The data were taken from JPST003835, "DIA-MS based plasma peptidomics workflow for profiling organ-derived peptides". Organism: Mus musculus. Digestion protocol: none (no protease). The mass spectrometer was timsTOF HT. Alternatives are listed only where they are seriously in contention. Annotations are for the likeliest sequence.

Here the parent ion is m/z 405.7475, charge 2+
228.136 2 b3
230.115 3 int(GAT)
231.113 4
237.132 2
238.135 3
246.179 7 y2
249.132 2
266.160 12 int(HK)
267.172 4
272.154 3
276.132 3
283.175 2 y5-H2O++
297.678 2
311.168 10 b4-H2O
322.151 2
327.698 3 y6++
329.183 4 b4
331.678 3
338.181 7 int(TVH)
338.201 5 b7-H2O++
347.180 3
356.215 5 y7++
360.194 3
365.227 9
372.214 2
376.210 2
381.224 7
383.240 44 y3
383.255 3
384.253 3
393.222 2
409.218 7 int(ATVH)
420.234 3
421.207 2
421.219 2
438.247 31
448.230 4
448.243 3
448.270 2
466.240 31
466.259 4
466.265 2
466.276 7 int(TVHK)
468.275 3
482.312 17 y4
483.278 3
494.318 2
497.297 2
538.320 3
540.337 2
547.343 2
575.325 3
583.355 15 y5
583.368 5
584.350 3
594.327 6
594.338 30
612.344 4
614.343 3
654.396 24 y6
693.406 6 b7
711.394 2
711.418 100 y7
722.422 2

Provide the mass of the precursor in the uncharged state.
Neutral mass: 809.480 Da; formula: (m/z − 1.00728) × 2.

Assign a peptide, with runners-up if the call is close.
  VGATVHKV (secure)